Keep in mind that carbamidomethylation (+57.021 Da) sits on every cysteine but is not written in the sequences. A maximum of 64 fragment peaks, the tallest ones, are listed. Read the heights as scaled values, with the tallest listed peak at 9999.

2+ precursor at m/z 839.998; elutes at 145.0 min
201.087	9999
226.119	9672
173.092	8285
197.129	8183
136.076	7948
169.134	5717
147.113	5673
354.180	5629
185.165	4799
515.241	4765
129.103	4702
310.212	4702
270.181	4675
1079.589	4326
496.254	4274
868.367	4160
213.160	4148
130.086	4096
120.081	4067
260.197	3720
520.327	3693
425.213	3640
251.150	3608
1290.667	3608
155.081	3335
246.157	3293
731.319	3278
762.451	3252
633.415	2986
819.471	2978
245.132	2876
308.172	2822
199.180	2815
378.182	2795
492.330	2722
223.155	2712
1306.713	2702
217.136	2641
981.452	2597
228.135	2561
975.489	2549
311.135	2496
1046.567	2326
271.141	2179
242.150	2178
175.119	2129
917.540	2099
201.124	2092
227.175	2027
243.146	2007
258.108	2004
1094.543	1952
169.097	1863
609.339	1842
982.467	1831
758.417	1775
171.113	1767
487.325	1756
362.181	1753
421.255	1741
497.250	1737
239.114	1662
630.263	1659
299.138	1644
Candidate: VLGLHLEGPYINIIK, 99%
Calculated monoisotopic mass: 1677.9818 Da | Matched intensity: 32% | Bond coverage: 11 of 14 | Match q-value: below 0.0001 | Protein: N-acetylglucosamine-6-phosphate deacetylase (nagA, B4ESI9) | Taxon: Proteus mirabilis | Neutral mass: 1677.981 Da
Annotation:
201.087	9999 [n/a]
226.119	9672 [n/a]
173.092	8285 [n/a]
197.129	8183 [n/a]
136.076	7948 [Y immonium]
169.134	5717 [n/a]
147.113	5673 [y1]
354.180	5629 [n/a]
185.165	4799 [a2]
515.241	4765 [n/a]
129.103	4702 [y1-H2O]
310.212	4702 [n/a]
270.181	4675 [b3]
1079.589	4326 [b10]
496.254	4274 [n/a]
868.367	4160 [n/a]
213.160	4148 [b2]
130.086	4096 [y1-NH3]
120.081	4067 [n/a]
260.197	3720 [y2]
520.327	3693 [b5]
425.213	3640 [n/a]
251.150	3608 [n/a]
1290.667	3608 [n/a]
155.081	3335 [n/a]
246.157	3293 [n/a]
731.319	3278 [n/a]
762.451	3252 [b7]
633.415	2986 [b6]
819.471	2978 [b8]
245.132	2876 [n/a]
308.172	2822 [GLH internal]
199.180	2815 [n/a]
378.182	2795 [n/a]
492.330	2722 [a5]
223.155	2712 [n/a]
1306.713	2702 [b12]
217.136	2641 [n/a]
981.452	2597 [n/a]
228.135	2561 [n/a]
975.489	2549 [n/a]
311.135	2496 [n/a]
1046.567	2326 [n/a]
271.141	2179 [n/a]
242.150	2178 [n/a]
175.119	2129 [n/a]
917.540	2099 [y8]
201.124	2092 [n/a]
227.175	2027 [n/a]
243.146	2007 [n/a]
258.108	2004 [n/a]
1094.543	1952 [n/a]
169.097	1863 [n/a]
609.339	1842 [n/a]
982.467	1831 [n/a]
758.417	1775 [n/a]
171.113	1767 [n/a]
487.325	1756 [y4]
362.181	1753 [n/a]
421.255	1741 [LGLH internal]
497.250	1737 [n/a]
239.114	1662 [n/a]
630.263	1659 [n/a]
299.138	1644 [n/a]

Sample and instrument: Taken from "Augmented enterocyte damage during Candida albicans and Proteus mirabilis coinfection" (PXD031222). Organisms in this study: Candida albicans and Proteus mirabilis HI4320. Recorded for this sample: strain: HI4320; medium: KBM cell culture medium; treatment: none (unconditioned medium); time: 5 h. Cleavage enzyme: trypsin. These spectra were measured on Q Exactive HF.